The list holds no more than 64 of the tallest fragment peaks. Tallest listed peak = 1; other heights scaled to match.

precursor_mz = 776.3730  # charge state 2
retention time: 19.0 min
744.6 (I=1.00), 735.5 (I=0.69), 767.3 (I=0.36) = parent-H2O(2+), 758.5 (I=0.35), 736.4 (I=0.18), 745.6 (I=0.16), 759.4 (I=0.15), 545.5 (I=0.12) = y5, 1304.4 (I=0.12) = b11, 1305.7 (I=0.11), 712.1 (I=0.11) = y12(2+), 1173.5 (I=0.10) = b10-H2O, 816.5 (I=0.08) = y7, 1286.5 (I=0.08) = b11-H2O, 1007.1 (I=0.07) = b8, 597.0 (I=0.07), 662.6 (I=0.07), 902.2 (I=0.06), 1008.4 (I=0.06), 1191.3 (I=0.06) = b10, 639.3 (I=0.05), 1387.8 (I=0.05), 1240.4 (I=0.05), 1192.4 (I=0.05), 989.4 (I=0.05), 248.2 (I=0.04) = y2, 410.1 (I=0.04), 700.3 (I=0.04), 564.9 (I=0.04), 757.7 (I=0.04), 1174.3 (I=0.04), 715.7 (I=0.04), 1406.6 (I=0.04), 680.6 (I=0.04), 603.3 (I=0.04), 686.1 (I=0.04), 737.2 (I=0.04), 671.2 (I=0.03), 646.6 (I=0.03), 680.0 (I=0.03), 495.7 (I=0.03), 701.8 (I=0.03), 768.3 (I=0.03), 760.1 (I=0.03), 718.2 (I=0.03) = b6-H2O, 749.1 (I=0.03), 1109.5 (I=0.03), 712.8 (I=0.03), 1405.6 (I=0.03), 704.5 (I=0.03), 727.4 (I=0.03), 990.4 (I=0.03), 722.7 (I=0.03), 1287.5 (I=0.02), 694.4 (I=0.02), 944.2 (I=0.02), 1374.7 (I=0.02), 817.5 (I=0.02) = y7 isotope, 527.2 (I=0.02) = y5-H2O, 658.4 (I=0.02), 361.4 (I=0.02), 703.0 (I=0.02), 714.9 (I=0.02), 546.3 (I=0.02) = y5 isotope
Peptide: ETEM[Oxidation]NDRDALITK, probability 99%
Modifications: oxidation on M4
Calculated monoisotopic mass: 1550.7246 Da
Precursor error: +4.4 ppm
Intensity explained: 23%
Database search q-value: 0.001
Organism: Trypanosoma brucei
Neutral mass: 1550.731 Da
Order not shown by the fragments: T2-D6, R7-D8, A9-L10, T12-K13

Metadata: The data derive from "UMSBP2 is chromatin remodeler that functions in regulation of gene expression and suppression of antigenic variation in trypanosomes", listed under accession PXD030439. The biological source of the sample is Trypanosoma brucei. Sample details: material: cell lysate; treatment: affinity pull-down with TbUMSBP2 bait; extract: high-salt eluate, SDS-PAGE gel band, tryptic digest. Digestion: trypsin. For these measurements the instrument was LTQ Orbitrap and fragmentation was done by CID. Expect fragment mass errors of up to 0.5 m/z.